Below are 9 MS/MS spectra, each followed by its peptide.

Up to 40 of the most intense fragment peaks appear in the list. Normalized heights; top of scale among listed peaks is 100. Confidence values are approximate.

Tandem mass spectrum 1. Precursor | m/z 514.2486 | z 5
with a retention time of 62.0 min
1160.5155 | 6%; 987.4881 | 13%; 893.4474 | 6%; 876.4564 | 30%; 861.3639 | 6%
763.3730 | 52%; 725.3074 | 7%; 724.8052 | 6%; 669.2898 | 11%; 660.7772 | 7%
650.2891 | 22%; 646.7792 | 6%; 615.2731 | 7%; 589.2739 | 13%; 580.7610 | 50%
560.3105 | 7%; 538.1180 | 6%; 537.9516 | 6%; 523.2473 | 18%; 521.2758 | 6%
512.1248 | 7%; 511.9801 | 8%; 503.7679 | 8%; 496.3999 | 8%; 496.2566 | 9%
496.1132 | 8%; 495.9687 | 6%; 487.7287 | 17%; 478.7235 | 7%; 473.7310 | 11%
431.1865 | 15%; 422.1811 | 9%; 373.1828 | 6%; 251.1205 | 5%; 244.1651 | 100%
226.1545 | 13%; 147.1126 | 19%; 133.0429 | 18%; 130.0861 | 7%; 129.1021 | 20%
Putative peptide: MFDRHSSLADC[+57.0215]QIINYRTDPK
Match confidence: very high
Competing matches: none in contention
Modified residues: carbamidomethylation on C11
Precursor mass error: +0.4 ppm
Precursor neutral mass: 2566.207 Da
Fragment assignments:
y1-H2O 129.1021
y1-NH3 130.0861
immonium C(cam) 133.0429
y1 147.1126
y2-H2O 226.1545
y2 244.1651
a2 251.1205
RTD internal 373.1828
b7-H2O++ 422.1811
b7++ 431.1865
b8-H2O++ 478.7235
b8++ 487.7287
y8++ 503.7679
b9++ 523.2473
y9++ 560.3105
b10++ 580.7610
b11++ 660.7772
b5-H2O 669.2898
b12++ 724.8052
b12++ M+1 725.3074
b7 861.3639
y7 893.4474
b10 1160.5155

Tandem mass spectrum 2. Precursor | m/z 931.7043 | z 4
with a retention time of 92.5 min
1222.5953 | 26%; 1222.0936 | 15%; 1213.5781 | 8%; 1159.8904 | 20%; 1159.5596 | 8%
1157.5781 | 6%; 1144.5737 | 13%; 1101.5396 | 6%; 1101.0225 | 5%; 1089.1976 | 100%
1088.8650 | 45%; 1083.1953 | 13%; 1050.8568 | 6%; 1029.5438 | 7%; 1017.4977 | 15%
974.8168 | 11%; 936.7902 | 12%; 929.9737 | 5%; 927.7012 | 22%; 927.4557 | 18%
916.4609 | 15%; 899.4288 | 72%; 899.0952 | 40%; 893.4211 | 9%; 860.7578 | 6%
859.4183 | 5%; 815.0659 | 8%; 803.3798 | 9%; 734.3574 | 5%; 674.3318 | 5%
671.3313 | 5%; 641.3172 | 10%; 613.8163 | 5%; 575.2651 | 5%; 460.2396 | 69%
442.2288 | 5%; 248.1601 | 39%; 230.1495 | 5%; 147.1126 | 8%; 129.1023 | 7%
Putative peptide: LQEEERERRDNYVPEVSALEHDIIEVDPDTK
Match confidence: very high
Competing matches: none in contention
Modified residues: none
Precursor mass error: -3.8 ppm
Precursor neutral mass: 3722.788 Da
Fragment assignments:
y1-H2O 129.1023
y1 147.1126
y2-H2O 230.1495
y2 248.1601
y4-H2O 442.2288
y4 460.2396
y5 575.2651
b9++ 613.8163
y11++ 641.3172
b10++ 671.3313
y6 674.3318
b18+++ 734.3574
y7 803.3798
b20+++ 815.0659
b13++ 859.4183
b21+++ 860.7578
b22+++ 899.0952
y8-NH3 899.4288
y8 916.4609
precursor-NH3++++ 927.4557
precursor-NH3++++ M+1 927.7012
b23+++ 936.7902
b25+++ 1017.4977
y9 1029.5438
b27+++ 1088.8650
b27+++ M+1 1089.1976
b18++ 1101.0225
y10 1144.5737
b19++ 1157.5781
b29+++ 1159.5596
b29+++ M+1 1159.8904
b20-NH3++ 1213.5781
b20++ 1222.0936
b20++ M+1 1222.5953

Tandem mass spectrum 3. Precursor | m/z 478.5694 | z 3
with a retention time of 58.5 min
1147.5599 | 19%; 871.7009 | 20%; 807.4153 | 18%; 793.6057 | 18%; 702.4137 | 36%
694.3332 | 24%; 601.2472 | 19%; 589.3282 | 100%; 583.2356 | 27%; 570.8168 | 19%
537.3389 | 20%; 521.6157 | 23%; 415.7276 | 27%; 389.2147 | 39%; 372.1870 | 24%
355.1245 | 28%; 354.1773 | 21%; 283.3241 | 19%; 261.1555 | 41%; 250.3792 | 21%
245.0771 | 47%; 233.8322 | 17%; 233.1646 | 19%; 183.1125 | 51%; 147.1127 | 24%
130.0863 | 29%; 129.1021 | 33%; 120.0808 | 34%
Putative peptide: EVDEQMLSIQNK
Match confidence: very high
Competing matches: none in contention
Modified residues: none
Precursor mass error: -0.3 ppm
Precursor neutral mass: 1432.686 Da
Fragment assignments:
y1-H2O 129.1021
y1-NH3 130.0863
y1 147.1127
DE internal 245.0771
y2 261.1555
y3-NH3 372.1870
y3 389.2147
b5-H2O 583.2356
y5 589.3282
b5 601.2472
y6 702.4137

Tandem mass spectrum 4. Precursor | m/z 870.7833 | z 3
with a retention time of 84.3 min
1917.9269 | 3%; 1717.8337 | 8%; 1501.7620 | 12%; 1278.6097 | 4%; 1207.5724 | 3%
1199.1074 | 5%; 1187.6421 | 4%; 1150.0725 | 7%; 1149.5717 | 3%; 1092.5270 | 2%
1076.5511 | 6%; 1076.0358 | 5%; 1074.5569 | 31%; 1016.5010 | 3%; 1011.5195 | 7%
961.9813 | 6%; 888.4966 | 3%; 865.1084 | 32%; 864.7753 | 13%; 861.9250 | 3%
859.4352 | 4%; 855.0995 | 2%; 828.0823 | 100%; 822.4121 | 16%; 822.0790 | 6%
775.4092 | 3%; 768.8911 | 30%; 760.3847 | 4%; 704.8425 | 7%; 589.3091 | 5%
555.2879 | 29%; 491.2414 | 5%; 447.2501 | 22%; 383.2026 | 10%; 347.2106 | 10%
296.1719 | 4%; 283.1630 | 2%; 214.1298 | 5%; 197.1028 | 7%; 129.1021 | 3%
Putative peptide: GRVFEVSLADLQADTDAERSFRK
Match confidence: very high
Competing matches: none in contention
Modified residues: none
Precursor mass error: +3.2 ppm
Precursor neutral mass: 2609.328 Da
Fragment assignments:
y1-H2O 129.1021
b2-NH3 197.1028
b2 214.1298
b3-NH3 296.1719
y5++ 347.2106
y7++ 447.2501
y9++ 555.2879
b5 589.3091
y13-NH3++ 760.3847
y13++ 768.8911
b7 775.4092
y15++ 861.9250
precursor-H2O+++ 864.7753
precursor-NH3+++ 865.1084
b8 888.4966
y17++ 961.9813
y18++ 1011.5195
b10 1074.5569
y19++ 1076.0358
y20++ 1149.5717
y20++ M+1 1150.0725
b11 1187.6421
y21++ 1199.1074
y10-NH3 1207.5724
y11-NH3 1278.6097
b14 1501.7620
b16 1717.8337
b18 1917.9269

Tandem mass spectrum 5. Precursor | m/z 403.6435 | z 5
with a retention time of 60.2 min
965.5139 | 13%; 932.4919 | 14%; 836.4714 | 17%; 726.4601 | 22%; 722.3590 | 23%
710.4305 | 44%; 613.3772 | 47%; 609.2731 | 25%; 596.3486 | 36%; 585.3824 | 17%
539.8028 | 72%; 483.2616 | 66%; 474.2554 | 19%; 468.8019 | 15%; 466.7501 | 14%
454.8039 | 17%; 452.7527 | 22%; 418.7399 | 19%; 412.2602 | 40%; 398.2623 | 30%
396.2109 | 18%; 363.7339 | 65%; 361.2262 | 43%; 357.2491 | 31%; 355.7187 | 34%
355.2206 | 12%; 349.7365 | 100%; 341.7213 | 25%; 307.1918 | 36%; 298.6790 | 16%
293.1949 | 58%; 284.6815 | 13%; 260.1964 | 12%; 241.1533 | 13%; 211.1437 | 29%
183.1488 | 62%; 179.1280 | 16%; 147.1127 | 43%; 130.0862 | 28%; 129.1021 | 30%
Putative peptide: KRTNIIPIIEDARHPLK
Match confidence: very high
Competing matches: none in contention
Modified residues: none
Precursor mass error: -1.8 ppm
Precursor neutral mass: 2013.181 Da
Fragment assignments:
y1-H2O 129.1021
y1-NH3 130.0862
y1 147.1127
y3++ 179.1280
IP-CO internal 183.1488
IP internal 211.1437
y6+++ 241.1533
y2 260.1964
b5-NH3++ 298.6790
b5++ 307.1918
b6-NH3++ 355.2206
y3 357.2491
y6++ 361.2262
b6++ 363.7339
b7++ 412.2602
y7++ 418.7399
b8++ 468.8019
y8-H2O++ 474.2554
y8++ 483.2616
y9++ 539.8028
a5 585.3824
y10++ 596.3486
b5 613.3772
b6 726.4601
y7 836.4714
y8 965.5139

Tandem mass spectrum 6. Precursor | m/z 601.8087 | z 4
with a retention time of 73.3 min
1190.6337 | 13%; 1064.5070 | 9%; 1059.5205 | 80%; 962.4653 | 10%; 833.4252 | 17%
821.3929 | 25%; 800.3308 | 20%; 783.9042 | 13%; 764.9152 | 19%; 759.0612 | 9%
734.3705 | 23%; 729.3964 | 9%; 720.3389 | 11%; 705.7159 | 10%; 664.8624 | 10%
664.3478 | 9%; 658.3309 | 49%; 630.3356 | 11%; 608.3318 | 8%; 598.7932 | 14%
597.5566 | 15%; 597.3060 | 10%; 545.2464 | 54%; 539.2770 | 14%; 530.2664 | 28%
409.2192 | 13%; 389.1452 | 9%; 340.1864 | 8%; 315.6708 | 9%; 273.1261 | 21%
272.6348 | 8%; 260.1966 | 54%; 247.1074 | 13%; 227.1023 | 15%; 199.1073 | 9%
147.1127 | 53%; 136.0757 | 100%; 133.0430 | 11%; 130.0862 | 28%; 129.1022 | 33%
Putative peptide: QYNRIYVASIHPELTEDDIK
Match confidence: high
Competing matches: none in contention
Modified residues: none
Precursor mass error: -0.6 ppm
Precursor neutral mass: 2403.206 Da
Fragment assignments:
y1-H2O 129.1022
y1-NH3 130.0862
immonium Y 136.0757
y1 147.1127
PE-CO internal 199.1073
PE internal 227.1023
y2 260.1966
b4-H2O++ 272.6348
b4-NH3++ 273.1261
PEL internal 340.1864
b3-NH3 389.1452
ASIH internal 409.2192
y9++ 530.2664
b9-H2O++ 539.2770
b4-NH3 545.2464
precursor-H2O++++ 597.3060
precursor-NH3++++ 597.5566
y10++ 598.7932
b5-NH3 658.3309
b11-H2O++ 664.3478
y6 720.3389
y13++ 734.3705
y14++ 783.9042
b6-NH3 821.3929
y7 833.4252
y8 962.4653
y9 1059.5205
b18-NH3++ 1064.5070
b10-H2O 1190.6337

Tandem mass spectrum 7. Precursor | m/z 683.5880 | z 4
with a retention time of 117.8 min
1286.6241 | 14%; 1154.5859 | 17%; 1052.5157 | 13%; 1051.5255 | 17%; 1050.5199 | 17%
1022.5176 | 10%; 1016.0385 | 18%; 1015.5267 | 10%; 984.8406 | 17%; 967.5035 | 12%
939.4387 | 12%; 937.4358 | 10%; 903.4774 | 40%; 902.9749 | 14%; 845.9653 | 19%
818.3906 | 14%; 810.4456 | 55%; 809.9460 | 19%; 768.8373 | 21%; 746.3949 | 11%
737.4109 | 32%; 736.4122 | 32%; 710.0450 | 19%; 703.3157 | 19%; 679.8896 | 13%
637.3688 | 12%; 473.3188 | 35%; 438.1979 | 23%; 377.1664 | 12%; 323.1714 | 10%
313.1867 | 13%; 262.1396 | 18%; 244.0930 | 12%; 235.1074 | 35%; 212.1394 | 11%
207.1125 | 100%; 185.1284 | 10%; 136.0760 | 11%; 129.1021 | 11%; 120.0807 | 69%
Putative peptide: IAQLQTLADQLMASEHYAADAIDDK
Match confidence: high
Competing matches: none in contention
Modified residues: none
Precursor mass error: +2.1 ppm
Precursor neutral mass: 2730.323 Da
Fragment assignments:
y1-H2O 129.1021
immonium Y 136.0760
b2 185.1284
y2 262.1396
b3 313.1867
y3 377.1664
b6-H2O 637.3688
y13++ 703.3157
y14++ 768.8373
y8 818.3906

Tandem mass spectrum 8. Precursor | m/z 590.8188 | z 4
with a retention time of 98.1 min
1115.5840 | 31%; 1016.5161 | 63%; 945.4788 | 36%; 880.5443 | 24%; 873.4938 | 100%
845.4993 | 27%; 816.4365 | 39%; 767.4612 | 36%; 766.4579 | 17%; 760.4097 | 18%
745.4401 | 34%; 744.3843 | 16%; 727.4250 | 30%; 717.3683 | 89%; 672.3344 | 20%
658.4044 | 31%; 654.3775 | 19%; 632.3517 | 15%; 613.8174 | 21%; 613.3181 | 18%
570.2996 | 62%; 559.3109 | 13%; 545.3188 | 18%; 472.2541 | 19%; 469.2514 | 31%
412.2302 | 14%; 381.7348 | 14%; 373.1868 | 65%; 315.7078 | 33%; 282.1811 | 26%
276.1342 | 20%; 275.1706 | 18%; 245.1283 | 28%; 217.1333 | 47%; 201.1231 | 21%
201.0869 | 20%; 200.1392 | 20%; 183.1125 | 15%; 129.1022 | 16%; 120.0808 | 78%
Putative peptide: IQRFLSQPFQVAEVFTGHAGK
Match confidence: very high
Competing matches: none in contention
Modified residues: none
Precursor mass error: +1.0 ppm
Precursor neutral mass: 2359.246 Da
Fragment assignments:
immonium F 120.0808
y1-H2O 129.1022
LS-H2O internal 183.1125
AE internal 201.0869
LS internal 201.1231
PF-CO internal 217.1333
PF internal 245.1283
y3 275.1706
FQ internal 276.1342
QPF internal 373.1868
y4 412.2302
y5 469.2514
PFQV internal 472.2541
b4 545.3188
b9++ 559.3109
y6 570.2996
y12-H2O++ 613.3181
y12-NH3++ 613.8174
b5 658.4044
PFQVAE internal 672.3344
y7 717.3683
b6-H2O 727.4250
y14++ 744.3843
b6 745.4401
y8 816.4365
a7 845.4993
b7 873.4938
y9 945.4788
y10 1016.5161
y11 1115.5840

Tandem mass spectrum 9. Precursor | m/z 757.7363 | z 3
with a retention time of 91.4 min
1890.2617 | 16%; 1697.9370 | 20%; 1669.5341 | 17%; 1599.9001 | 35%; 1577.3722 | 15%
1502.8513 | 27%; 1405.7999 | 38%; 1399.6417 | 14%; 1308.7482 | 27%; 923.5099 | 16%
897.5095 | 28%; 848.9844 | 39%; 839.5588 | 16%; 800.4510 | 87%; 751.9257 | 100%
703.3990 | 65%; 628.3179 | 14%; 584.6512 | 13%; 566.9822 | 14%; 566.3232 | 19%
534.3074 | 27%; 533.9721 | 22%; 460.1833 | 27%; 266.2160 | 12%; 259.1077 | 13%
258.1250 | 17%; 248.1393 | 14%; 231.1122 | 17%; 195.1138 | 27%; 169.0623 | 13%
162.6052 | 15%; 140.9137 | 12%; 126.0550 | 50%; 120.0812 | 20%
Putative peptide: QFDSPPPPPPLPRSLPWQSK
Match confidence: high
Competing matches: none in contention
Modified residues: none
Precursor mass error: +1.0 ppm
Precursor neutral mass: 2270.187 Da
Fragment assignments:
immonium F 120.0812
PP internal 195.1138
a2 248.1393
b2-H2O 258.1250
b2-NH3 259.1077
b4-H2O 460.1833
y5-NH3 628.3179
y12++ 703.3990
y13++ 751.9257
y14++ 800.4510
y15++ 848.9844
y16++ 897.5095
y11 1308.7482
y12 1405.7999
y13 1502.8513
y14 1599.9001

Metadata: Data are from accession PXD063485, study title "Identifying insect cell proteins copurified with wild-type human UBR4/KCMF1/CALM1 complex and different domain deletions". Organism of origin: Trichoplusia ni. Cleavage enzyme: trypsin. Fragmentation by HCD; spectra measured on Orbitrap Exploris 480.